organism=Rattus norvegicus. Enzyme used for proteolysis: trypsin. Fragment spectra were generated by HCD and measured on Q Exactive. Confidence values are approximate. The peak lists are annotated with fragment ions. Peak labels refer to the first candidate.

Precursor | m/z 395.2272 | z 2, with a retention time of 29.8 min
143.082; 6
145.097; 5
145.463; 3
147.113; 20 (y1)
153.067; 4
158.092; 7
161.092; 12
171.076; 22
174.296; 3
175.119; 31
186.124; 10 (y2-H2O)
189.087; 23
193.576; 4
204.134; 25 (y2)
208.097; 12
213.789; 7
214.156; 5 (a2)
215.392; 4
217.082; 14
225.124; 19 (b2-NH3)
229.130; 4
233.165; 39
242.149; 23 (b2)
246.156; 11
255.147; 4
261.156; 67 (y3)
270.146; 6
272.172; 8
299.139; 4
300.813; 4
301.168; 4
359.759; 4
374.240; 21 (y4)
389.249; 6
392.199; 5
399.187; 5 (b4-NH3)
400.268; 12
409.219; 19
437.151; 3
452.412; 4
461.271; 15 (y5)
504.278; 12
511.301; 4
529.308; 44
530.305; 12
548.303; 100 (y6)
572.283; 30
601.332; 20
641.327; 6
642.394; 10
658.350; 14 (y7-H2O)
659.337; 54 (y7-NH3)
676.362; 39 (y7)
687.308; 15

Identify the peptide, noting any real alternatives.
#1 IQSSLGGK, 0.99